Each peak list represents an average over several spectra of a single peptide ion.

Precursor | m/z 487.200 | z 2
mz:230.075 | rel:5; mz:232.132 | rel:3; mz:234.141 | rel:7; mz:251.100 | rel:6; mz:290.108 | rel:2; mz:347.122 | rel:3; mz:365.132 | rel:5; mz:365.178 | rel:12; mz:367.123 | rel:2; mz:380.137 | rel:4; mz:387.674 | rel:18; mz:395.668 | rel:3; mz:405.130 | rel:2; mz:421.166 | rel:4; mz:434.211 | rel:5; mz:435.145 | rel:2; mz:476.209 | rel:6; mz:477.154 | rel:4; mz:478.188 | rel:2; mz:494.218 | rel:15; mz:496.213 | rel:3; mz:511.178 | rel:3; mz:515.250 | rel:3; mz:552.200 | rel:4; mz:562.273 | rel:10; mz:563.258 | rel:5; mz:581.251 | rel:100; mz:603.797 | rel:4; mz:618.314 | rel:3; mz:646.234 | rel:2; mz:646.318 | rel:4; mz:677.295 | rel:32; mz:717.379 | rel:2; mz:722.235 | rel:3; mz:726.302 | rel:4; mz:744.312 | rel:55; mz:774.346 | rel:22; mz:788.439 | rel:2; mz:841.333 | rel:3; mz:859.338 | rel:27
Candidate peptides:
1) GGDYSEMSK [near certain, 99%]
Modifications: none | Calculated mass: 972.3859 Da | Explained intensity: 64% | Cleavages seen: 6 of 8 | Residues the ladder does not order: S8-K9
Annotated peaks: y2 234.141, y3 365.178, y4 494.218, y5 581.251, y6 744.312, y7 859.338, b3 230.075, y4-H2O 476.209, y6-H2O 726.302, y7-H2O 841.333, y7-H2O 2+ 421.166, b7-H2O 722.235, parent-H2O 2+ 478.188, int. YS 251.100, int. YSE 380.137, int. SEMS 435.145, int. YSEM 511.178

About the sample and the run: The origin of the sample is Zea mays. MS2 fragmentation method: CID.